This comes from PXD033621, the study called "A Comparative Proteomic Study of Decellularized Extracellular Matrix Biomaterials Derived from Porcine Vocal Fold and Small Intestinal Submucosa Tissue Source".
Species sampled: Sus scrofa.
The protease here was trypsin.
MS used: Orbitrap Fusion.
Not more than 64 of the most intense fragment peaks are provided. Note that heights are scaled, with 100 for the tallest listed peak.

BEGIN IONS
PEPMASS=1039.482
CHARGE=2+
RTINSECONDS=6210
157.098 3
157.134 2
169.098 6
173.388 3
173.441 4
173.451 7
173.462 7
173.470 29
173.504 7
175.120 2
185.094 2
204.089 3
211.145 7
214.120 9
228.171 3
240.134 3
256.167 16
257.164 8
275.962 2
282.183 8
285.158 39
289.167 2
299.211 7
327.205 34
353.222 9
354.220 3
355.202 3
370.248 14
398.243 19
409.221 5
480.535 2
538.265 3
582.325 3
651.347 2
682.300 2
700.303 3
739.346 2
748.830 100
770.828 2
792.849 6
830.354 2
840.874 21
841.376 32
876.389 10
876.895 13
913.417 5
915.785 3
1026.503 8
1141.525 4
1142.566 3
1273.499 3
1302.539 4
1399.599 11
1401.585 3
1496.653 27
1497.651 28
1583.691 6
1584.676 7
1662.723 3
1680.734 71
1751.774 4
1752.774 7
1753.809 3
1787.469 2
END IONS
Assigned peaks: 157.098 [internal PS-CO]; 169.098 [internal AP]; 175.120 [y1+]; 185.094 [internal PS]; 228.171 [a3+]; 240.134 [internal AAP]; 256.167 [b3+]; 299.211 [a4+]; 327.205 [b4+]; 353.222 [internal IAAP]; 370.248 [a5+]; 398.243 [b5+]; 409.221 [y3+]; 538.265 [y4+]; 582.325 [b7+]; 651.347 [y5+]; 700.303 [y11++]; 748.830 [y12++]; 840.874 [y14++]; 841.376 [y14++ M+1]; 876.389 [y15++]; 876.895 [y15++ M+1]; 913.417 [y7+]; 1026.503 [y8+]; 1141.525 [y9+]; 1302.539 [y10+]; 1399.599 [y11+]; 1496.653 [y12+]; 1497.651 [y12+ M+1]; 1583.691 [y13+]; 1662.723 [y14-H2O+]; 1680.734 [y14+]; 1751.774 [y15+]; 1752.774 [y15+ M+1]
Best candidate: AAIAAPSPPC[Carboxymethyl]DITC[Carboxymethyl]LESFR - 0.99
Theoretical neutral mass: 2076.9496 Da | Explained intensity: 72% | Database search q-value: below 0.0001 | Neutral mass: 2076.949 Da | Order not shown by the fragments: A1-I3, T13-C14, S17-F18